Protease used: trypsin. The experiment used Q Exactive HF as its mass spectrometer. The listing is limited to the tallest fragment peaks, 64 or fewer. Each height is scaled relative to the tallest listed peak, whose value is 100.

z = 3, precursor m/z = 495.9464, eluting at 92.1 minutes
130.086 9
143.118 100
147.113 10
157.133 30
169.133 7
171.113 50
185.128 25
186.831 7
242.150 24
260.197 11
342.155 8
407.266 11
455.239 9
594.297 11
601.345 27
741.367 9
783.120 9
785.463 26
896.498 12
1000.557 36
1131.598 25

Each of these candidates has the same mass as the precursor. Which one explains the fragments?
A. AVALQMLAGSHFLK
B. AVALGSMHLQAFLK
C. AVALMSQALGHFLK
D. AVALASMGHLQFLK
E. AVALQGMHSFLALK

Choice C, AVALMSQALGHFLK. In terms of matched b and y ions, the counts are 6 for A, 6 for B, 9 for C, 7 for D and 5 for E.

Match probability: 0.99
Ion assignments: 143.118 -> a_2+, 171.113 -> b_2+, 1000.557 -> y_9+, 157.133 -> internal AL-CO, 601.345 -> y_5+, 785.463 -> y_7+, 1131.598 -> y_10+, 185.128 -> internal AL, 242.150 -> b_3+, 896.498 -> y_8-NH3+, 260.197 -> y_2+, 407.266 -> y_3+, 147.113 -> y_1+, 455.239 -> internal LGHF, 130.086 -> y_1-NH3+, 342.155 -> internal GHF